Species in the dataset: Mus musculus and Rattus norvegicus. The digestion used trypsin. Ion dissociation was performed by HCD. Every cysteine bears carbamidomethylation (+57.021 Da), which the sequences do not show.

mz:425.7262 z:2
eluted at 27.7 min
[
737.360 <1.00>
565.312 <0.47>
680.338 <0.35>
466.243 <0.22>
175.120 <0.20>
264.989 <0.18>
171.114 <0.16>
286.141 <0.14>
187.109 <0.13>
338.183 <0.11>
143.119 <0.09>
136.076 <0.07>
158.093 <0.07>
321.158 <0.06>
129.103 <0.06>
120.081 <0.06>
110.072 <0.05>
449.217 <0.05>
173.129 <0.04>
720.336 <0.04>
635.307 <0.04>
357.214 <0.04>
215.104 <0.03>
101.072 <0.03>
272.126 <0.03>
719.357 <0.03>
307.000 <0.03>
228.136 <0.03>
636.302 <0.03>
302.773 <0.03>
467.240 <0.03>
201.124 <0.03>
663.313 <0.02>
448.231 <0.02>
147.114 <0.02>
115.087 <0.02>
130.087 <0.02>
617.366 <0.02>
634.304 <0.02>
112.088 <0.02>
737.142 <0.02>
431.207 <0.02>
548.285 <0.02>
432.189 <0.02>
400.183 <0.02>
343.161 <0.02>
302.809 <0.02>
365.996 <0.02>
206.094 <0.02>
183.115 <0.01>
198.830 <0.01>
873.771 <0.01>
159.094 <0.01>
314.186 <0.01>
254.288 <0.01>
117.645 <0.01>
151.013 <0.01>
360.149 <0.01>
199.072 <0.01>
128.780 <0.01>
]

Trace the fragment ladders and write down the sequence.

Precursor: m/z 425.7262; charge: 2+; neutral mass: 849.438 Da.

In the y series, reading runs from the C-terminus and begins at water plus a proton (19.018):
y1 175.120: +156.102 = R
y2 338.183: +163.063 = Y
y3 466.243: +128.060 = Q
y4 565.312: +99.069 = V
y5 680.338: +115.026 = D
y6 737.360: +57.022 = G
From the last y ion to the intact peptide (MH+): 113.09 = L/I

Series: b; read from: N-terminus; start: a proton (1.007):
b2 171.114: +170.107 = a gap that may be A + V, or G + L/I (this step gives no order)
b3 286.141: +115.027 = D

The matching peptide is LGDVQYR; 849.434 Da is its calculated mass. The masses do not tell L from I, so that choice is not read from the ladders.

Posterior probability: 99%
Peak labels: y6 (737.36), y4 (565.31), y5 (680.34), y3 (466.24), y1 (175.12), b2 (171.11), b3 (286.14), int. DV-CO (187.11), y2 (338.18), a2 (143.12), imm. Y (136.08), y1-NH3 (158.09), y2-NH3 (321.16), y3-NH3 (449.22), y6-NH3 (720.34), int. DV (215.10), imm. Q (101.07), int. GDV (272.13), y6-H2O (719.36), int. VQ (228.14), y5-NH3 (663.31), y3-H2O (448.23), imm. R-NH3 (112.09), y4-NH3 (548.29), int. GDVQ (400.18), int. DVQ (343.16), y1-NH3 isotope (159.09)